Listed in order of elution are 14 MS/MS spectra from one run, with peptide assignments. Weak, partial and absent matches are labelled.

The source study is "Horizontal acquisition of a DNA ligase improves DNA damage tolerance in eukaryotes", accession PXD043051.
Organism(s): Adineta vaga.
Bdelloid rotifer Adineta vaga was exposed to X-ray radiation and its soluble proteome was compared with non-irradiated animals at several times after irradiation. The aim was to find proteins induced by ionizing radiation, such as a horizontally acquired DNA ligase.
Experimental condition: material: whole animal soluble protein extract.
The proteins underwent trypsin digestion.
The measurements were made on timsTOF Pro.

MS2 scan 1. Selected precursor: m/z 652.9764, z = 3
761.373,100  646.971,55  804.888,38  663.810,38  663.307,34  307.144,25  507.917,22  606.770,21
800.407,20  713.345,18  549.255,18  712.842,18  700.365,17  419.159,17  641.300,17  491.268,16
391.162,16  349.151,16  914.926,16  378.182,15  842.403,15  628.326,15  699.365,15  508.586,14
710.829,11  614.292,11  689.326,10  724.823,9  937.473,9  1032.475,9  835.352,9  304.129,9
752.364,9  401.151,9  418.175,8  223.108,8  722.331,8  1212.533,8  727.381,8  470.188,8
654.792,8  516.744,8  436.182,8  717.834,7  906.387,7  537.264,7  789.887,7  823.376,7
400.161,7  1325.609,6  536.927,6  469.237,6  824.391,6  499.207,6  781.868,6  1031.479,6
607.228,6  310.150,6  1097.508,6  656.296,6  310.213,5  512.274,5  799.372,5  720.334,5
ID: unassigned

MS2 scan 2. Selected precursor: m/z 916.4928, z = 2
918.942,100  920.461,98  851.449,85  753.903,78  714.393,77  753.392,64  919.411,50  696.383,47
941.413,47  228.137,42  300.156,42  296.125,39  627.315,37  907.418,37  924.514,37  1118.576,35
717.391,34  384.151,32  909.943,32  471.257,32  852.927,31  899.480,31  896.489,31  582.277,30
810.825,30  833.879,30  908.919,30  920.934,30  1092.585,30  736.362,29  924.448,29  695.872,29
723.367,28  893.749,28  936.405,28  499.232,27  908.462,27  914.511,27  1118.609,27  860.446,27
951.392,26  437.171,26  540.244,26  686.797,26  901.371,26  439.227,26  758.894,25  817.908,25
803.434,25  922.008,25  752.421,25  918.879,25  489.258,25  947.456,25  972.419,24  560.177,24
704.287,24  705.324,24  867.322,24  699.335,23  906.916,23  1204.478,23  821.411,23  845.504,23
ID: LNVN[Deamidated]GGAIALGHPLGGSGAR
Assignment confidence: 0.80
Interpreted peaks:
* 714.393 = y8
* 851.449 = y9
* 908.462 = y10
* 1092.585 = y12
* 695.872 = y16^2
* 753.392 = y17^2
* 228.137 = b2
* 627.315 = b7
* 924.514 = b10
* 1118.609 = b12
* 696.383 = y8-H2O
* 723.367 = b8-NH3

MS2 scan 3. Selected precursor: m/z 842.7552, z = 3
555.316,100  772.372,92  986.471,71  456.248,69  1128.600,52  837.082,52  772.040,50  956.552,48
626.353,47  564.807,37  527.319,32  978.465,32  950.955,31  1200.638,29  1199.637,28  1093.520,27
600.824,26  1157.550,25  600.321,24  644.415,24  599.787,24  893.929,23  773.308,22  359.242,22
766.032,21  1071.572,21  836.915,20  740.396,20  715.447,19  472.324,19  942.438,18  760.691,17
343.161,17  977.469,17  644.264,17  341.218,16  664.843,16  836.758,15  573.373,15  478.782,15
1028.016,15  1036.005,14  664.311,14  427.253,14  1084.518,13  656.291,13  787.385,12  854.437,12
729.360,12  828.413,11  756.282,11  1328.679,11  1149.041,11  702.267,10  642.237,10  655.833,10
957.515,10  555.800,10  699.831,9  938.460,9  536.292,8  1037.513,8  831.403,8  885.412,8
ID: LVQDVANNTNEEAGDGT[Dehydrated]TAATILAR
Assignment confidence: 0.45
Other contenders: LVQDVANNTNEEAGDGTT[Dehydrated]AATILAR [0.45]
The peaks do not settle the modification site.
Interpreted peaks, assuming the first:
* 359.242 = y3
* 472.324 = y4
* 573.373 = y5
* 644.415 = y6
* 715.447 = y7
* 956.552 = y10
* 478.782 = y10^2
* 1071.572 = y11
* 536.292 = y11^2
* 1128.600 = y12
* 564.807 = y12^2
* 1199.637 = y13
* 600.321 = y13^2
* 1328.679 = y14
* 664.843 = y14^2
* 729.360 = y15^2
* 836.915 = y17^2
* 893.929 = y18^2
* 950.955 = y19^2
* 986.471 = y20^2
* 1036.005 = y21^2
* 1093.520 = y22^2
* 1157.550 = y23^2
* 772.040 = y23^3
* 341.218 = b3
* 456.248 = b4
* 555.316 = b5
* 626.353 = b6
* 740.396 = b7
* 854.437 = b8
* 555.800 = y12-H2O^2
* 655.833 = y14-H2O^2
* 885.412 = y18-NH3^2
* 942.438 = y19-NH3^2
* 977.469 = y20-H2O^2
* 1084.518 = y22-H2O^2
* 1149.041 = y23-NH3^2
* 938.460 = b9-NH3
* 527.319 = a5
* 836.758 = precursor-H2O^3
* 837.082 = precursor-NH3^3
* 343.161 = internal VQD
* 600.824 = y13^2 isotope
* 772.372 = y23^3 isotope
* 1200.638 = y13 isotope

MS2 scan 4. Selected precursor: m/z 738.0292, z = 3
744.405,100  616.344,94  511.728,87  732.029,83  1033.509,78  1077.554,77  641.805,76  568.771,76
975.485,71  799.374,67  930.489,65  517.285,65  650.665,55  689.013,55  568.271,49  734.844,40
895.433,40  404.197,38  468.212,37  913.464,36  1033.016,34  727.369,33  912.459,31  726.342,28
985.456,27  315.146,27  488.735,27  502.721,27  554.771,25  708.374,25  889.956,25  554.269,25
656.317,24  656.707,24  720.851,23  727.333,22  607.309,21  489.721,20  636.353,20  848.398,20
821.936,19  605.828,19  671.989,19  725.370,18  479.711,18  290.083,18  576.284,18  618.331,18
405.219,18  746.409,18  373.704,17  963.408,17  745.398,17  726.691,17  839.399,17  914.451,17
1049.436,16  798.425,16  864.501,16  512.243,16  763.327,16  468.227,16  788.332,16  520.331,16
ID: FN[Deamidated]GGGHLNHSIFWQVLC[Carbamidomethyl]PK
Assignment confidence: 0.95
Interpreted peaks:
* 404.197 = y3
* 517.285 = y4
* 616.344 = y5
* 744.405 = y6
* 930.489 = y7
* 1077.554 = y8
* 889.956 = y14^2
* 975.485 = y17^2
* 650.665 = y17^3
* 1033.016 = y18^2
* 689.013 = y18^3
* 468.212 = b9^2
* 511.728 = b10^2
* 568.271 = b11^2
* 641.805 = b12^2
* 734.844 = b13^2
* 848.398 = b15^2
* 1033.509 = b18^2
* 727.369 = y6-NH3
* 913.464 = y7-NH3
* 502.721 = b10-H2O^2
* 726.342 = b13-NH3^2
* 839.399 = b15-H2O^2
* 732.029 = precursor-H2O^3
* 315.146 = internal WQ

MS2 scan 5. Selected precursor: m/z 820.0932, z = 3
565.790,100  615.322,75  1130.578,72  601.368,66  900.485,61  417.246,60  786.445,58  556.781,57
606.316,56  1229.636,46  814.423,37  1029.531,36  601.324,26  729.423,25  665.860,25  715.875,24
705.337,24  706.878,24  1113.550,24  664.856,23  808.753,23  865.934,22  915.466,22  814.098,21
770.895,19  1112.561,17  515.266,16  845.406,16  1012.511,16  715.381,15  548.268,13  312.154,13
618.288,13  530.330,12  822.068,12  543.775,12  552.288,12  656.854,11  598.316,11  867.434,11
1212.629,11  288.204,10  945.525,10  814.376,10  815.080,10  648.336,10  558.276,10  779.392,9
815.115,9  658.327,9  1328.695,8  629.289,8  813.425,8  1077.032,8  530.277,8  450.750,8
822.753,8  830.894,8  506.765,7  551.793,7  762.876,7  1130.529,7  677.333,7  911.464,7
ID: SVYAHFPINTVVTENGQAVE[Methyl]IR
Assignment confidence: 0.70
Interpreted peaks:
* 288.204 = y2
* 530.330 = y4
* 601.368 = y5
* 729.423 = y6
* 786.445 = y7
* 900.485 = y8
* 450.750 = y8^2
* 558.276 = b5
* 705.337 = b6
* 915.466 = b8
* 1029.531 = b9
* 515.266 = b9^2
* 1130.578 = b10
* 565.790 = b10^2
* 1229.636 = b11
* 615.322 = b11^2
* 1328.695 = b12
* 664.856 = b12^2
* 715.381 = b13^2
* 1012.511 = y9-NH3
* 506.765 = y9-NH3^2
* 1112.561 = b10-H2O
* 1113.550 = b10-NH3
* 556.781 = b10-H2O^2
* 1212.629 = b11-NH3
* 606.316 = b11-H2O^2
* 706.878 = b13-NH3^2
* 770.895 = b14-H2O^2
* 1077.032 = b20-H2O^2
* 530.277 = a5
* 814.098 = precursor-H2O^3
* 814.423 = precursor-NH3^3

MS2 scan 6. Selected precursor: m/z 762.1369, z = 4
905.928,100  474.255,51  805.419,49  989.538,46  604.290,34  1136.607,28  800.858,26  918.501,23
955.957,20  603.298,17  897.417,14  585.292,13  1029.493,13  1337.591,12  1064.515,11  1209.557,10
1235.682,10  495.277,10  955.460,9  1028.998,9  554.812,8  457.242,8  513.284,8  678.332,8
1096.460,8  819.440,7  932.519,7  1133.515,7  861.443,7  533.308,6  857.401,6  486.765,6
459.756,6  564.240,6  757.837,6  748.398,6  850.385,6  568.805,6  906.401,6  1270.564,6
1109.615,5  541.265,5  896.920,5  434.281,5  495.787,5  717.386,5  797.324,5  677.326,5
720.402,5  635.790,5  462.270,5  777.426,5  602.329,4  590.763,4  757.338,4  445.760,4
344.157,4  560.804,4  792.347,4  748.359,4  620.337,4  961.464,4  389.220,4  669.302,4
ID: no peptide assigned

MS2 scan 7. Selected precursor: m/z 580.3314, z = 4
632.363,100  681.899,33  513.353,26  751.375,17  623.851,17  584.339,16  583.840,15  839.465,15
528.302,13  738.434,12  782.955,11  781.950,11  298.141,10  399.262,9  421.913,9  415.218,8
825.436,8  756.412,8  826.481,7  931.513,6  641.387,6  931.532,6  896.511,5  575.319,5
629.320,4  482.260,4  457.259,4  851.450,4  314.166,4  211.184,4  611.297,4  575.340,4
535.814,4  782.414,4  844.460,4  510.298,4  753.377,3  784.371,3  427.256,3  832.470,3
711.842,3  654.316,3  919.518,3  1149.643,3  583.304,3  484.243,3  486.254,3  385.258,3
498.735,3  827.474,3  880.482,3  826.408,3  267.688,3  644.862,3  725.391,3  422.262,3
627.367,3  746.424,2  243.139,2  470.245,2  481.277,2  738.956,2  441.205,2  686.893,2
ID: no peptide assigned

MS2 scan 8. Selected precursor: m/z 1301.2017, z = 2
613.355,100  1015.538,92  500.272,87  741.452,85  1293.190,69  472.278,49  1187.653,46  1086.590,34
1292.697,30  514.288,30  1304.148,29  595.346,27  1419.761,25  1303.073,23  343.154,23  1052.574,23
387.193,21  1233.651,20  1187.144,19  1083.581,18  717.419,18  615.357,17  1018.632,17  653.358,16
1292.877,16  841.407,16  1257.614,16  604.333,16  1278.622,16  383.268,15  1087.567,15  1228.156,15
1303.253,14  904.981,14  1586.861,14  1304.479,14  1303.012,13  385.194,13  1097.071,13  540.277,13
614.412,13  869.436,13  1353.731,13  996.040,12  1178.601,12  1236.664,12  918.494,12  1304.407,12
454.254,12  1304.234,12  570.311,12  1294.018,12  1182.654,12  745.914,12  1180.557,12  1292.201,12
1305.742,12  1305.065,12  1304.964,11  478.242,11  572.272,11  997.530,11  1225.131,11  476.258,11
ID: no confident match

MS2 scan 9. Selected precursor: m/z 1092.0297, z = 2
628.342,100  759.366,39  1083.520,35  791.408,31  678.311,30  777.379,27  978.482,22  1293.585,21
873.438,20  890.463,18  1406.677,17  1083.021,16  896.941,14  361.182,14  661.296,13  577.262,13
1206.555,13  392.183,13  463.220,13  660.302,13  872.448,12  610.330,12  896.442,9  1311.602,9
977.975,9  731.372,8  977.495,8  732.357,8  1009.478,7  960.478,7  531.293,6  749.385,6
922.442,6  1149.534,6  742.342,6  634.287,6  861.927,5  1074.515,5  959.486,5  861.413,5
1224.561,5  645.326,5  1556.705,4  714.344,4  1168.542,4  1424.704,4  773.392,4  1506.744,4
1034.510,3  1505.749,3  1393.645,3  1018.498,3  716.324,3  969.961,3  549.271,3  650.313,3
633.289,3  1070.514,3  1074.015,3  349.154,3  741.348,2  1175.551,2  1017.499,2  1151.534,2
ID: DLYANTVLSGGT[Dehydrated]SMYPGIADR
Assignment confidence: 0.85
Interpreted peaks:
* 361.182 = y3
* 531.293 = y5
* 628.342 = y6
* 791.408 = y7
* 922.442 = y8
* 1009.478 = y9
* 1149.534 = y11
* 1206.555 = y12
* 1293.585 = y13
* 1406.677 = y14
* 1505.749 = y15
* 896.442 = y18^2
* 977.975 = y19^2
* 392.183 = b3
* 463.220 = b4
* 577.262 = b5
* 678.311 = b6
* 777.379 = b7
* 890.463 = b8
* 977.495 = b9
* 1034.510 = b10
* 610.330 = y6-H2O
* 773.392 = y7-H2O
* 660.302 = b6-H2O
* 759.366 = b7-H2O
* 872.448 = b8-H2O
* 873.438 = b8-NH3
* 959.486 = b9-H2O
* 960.478 = b9-NH3
* 1017.499 = b10-NH3
* 1074.515 = b11-NH3
* 549.271 = a5
* 650.313 = a6
* 749.385 = a7
* 1083.021 = precursor-H2O^2
* 1083.520 = precursor-NH3^2
* 896.941 = y18^2 isotope
* 1506.744 = y15 isotope

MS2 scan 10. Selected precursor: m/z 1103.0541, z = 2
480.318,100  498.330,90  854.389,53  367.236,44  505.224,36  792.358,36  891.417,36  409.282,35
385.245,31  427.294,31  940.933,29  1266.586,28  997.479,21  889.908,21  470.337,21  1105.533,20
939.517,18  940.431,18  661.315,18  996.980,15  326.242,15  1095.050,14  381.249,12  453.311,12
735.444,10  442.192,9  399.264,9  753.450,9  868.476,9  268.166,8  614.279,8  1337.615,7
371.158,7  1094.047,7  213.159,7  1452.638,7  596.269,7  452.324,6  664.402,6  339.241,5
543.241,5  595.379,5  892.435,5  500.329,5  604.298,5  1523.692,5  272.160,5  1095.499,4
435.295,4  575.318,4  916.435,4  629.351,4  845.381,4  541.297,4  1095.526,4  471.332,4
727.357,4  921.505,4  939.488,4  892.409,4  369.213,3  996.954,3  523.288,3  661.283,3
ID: no peptide assigned

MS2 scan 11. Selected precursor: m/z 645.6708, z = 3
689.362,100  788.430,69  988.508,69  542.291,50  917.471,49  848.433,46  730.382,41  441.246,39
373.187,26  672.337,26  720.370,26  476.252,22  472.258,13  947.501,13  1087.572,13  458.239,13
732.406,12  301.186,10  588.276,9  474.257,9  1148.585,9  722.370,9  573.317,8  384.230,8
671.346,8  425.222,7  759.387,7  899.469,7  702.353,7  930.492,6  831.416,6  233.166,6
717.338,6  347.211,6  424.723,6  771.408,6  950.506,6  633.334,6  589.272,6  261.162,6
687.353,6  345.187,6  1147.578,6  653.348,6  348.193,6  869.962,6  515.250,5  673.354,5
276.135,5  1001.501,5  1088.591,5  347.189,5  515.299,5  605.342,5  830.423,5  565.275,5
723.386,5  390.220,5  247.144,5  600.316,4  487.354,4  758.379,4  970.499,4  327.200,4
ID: FLSQPFQVAEVFTGT[Dehydrated]PGK
Assignment confidence: 0.85
Interpreted peaks:
* 301.186 = y3
* 384.230 = y4
* 441.246 = y5
* 542.291 = y6
* 689.362 = y7
* 345.187 = y7^2
* 788.430 = y8
* 917.471 = y9
* 988.508 = y10
* 1087.572 = y11
* 730.382 = y14^2
* 261.162 = b2
* 348.193 = b3
* 476.252 = b4
* 720.370 = b6
* 848.433 = b7
* 947.501 = b8
* 1147.578 = b10
* 671.346 = y7-H2O
* 672.337 = y7-NH3
* 771.408 = y8-NH3
* 899.469 = y9-H2O
* 970.499 = y10-H2O
* 673.354 = y13-NH3^2
* 458.239 = b4-H2O
* 702.353 = b6-H2O
* 830.423 = b7-H2O
* 831.416 = b7-NH3
* 1001.501 = b9-NH3
* 233.166 = a2
* 247.144 = internal VF
* 276.135 = internal FQ
* 373.187 = internal QPF
* 472.258 = internal PFQV

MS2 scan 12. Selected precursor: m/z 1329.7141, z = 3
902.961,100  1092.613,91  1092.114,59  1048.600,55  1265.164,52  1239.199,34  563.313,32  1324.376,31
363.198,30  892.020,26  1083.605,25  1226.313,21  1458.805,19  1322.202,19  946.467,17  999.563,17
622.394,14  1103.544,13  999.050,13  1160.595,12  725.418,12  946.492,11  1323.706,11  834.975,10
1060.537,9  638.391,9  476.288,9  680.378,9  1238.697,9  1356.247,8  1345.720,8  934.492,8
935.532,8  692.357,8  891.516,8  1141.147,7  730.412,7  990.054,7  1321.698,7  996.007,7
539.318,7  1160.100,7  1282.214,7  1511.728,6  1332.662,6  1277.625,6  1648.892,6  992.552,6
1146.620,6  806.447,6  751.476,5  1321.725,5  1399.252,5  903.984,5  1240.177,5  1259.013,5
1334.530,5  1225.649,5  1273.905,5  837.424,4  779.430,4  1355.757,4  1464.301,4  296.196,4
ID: none found

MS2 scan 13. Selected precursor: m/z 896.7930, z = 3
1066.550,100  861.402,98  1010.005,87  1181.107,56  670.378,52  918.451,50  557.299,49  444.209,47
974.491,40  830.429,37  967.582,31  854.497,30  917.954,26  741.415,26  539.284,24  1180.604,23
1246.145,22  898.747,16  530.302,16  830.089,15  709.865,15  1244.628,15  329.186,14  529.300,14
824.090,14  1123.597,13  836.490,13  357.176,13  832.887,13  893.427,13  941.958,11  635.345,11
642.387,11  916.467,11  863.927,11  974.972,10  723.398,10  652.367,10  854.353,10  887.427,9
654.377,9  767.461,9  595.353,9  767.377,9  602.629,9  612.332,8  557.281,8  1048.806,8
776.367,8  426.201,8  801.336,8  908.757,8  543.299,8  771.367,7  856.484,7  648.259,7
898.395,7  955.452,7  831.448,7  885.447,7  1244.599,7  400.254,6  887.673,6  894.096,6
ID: SLQDIIAILGMDELSDDDK[Carbamidomethyl]LTVAR
Assignment confidence: 0.30
Interpreted peaks:
* 709.865 = y12^2
* 767.377 = y13^2
* 832.887 = y14^2
* 861.402 = y15^2
* 917.954 = y16^2
* 974.491 = y17^2
* 1010.005 = y18^2
* 1066.550 = y19^2
* 1180.604 = y21^2
* 1244.628 = y22^2
* 830.089 = y22^3
* 329.186 = b3
* 444.209 = b4
* 557.299 = b5
* 670.378 = b6
* 741.415 = b7
* 854.497 = b8
* 967.582 = b9
* 426.201 = b4-H2O
* 539.284 = b5-H2O
* 652.367 = b6-H2O
* 723.398 = b7-H2O
* 836.490 = b8-H2O
* 529.300 = a5
* 642.387 = a6
* 357.176 = internal LQD
* 400.254 = internal K[Carbamidomethyl]LT
* 830.429 = y22^3 isotope
* 918.451 = y16^2 isotope
* 1181.107 = y21^2 isotope

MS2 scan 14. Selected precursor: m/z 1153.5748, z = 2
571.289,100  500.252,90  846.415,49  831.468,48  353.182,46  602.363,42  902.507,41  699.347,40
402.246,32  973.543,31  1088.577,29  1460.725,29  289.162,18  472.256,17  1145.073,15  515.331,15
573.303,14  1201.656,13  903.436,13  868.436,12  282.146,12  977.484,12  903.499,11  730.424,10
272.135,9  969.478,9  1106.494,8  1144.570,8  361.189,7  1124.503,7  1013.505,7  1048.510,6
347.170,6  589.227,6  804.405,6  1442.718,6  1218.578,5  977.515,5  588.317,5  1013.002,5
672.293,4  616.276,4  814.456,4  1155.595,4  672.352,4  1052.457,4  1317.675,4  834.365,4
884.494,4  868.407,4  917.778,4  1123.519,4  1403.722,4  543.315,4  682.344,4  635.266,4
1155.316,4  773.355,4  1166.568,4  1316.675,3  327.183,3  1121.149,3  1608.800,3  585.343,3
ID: [Glu->pyro-Glu]-EVAAFAQFGSDLDAATQSLLNR
Assignment confidence: 0.75
Interpreted peaks:
* 289.162 = y2
* 402.246 = y3
* 515.331 = y4
* 602.363 = y5
* 730.424 = y6
* 831.468 = y7
* 902.507 = y8
* 973.543 = y9
* 1088.577 = y10
* 1201.656 = y11
* 1316.675 = y12
* 1403.722 = y13
* 1460.725 = y14
* 804.405 = y15^2
* 868.436 = y16^2
* 977.484 = y18^2
* 1013.002 = y19^2
* 282.146 = b3
* 353.182 = b4
* 500.252 = b5
* 571.289 = b6
* 699.347 = b7
* 846.415 = b8
* 903.436 = b9
* 1218.578 = b12
* 272.135 = y2-NH3
* 585.343 = y5-NH3
* 884.494 = y8-H2O
* 1442.718 = y14-H2O
* 472.256 = a5
* 1144.570 = precursor-H2O^2
* 1145.073 = precursor-NH3^2
* 347.170 = internal FAQ
* 361.189 = internal AAFA
* 1013.505 = y19^2 isotope
* 1317.675 = y12 isotope